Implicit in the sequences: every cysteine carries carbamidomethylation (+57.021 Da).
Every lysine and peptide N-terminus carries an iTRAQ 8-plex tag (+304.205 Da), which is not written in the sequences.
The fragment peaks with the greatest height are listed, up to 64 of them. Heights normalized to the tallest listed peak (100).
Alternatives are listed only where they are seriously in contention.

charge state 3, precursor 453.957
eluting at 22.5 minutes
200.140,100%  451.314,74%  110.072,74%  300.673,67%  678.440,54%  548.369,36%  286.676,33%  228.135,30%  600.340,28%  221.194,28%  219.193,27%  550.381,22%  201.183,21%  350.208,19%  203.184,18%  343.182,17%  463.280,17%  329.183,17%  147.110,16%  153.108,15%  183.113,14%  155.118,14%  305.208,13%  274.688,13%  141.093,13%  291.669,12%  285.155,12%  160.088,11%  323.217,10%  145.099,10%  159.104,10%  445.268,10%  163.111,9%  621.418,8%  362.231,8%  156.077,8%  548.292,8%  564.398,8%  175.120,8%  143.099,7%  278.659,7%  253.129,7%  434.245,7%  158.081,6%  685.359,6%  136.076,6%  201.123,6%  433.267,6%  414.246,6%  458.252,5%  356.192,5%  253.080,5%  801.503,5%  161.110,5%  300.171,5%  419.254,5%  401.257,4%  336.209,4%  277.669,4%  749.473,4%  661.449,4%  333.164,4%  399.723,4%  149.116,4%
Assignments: 451.314 -> y1+ +K, 548.369 -> y2+ +P, 274.688 -> y2++, 661.449 -> y3+ +L, 362.231 -> b1+ +G, 463.280 -> b2+ +T, 600.340 -> b3+ +H, 300.673 -> b3++, 350.208 -> b4++ +V, 445.268 -> b2-H2O+, 291.669 -> b3-H2O++, 110.072 -> imm. H
Peptide candidates: {"GTHVLPK": 0.95}
Monoisotopic mass: 1358.8495 Da; Cleavages seen: 6 of 6; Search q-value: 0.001; Observed mass: 1358.849 Da

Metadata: Biological source: Penaeus vannamei. Hepatopancreas protein extraction, iTRAQ labelling of pooled subgroups (3 per group), LC-MS/MS on a Q Exactive HF. Experimental condition: material: hepatopancreas; treatment: white spot syndrome virus infection; time: 12 h post infection. Protein cleavage by trypsin. The instrument in this experiment was Q Exactive HF.